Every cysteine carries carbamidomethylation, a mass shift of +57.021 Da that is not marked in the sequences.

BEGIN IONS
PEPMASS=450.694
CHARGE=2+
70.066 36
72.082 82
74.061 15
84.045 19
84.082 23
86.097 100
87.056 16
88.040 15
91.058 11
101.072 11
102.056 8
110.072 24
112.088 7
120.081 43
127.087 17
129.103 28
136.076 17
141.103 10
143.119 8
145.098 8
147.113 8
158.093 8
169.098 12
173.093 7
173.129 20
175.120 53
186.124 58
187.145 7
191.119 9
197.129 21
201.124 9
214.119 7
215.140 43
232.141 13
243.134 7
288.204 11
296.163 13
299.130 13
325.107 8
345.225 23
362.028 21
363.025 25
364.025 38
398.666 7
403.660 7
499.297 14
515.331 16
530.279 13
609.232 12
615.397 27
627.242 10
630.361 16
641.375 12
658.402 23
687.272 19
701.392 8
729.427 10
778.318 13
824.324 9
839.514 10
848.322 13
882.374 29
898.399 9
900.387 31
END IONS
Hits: not identified
Measured neutral mass: 899.373 Da

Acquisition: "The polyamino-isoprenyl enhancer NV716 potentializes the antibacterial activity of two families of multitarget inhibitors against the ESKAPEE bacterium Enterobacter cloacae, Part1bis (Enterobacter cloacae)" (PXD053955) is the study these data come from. The material is from Enterobacter cloacae. The protease here was trypsin. Spectra were acquired on Q Exactive Plus. Fragment m/z values are singly charged equivalents where a charge could be assigned, and as recorded otherwise.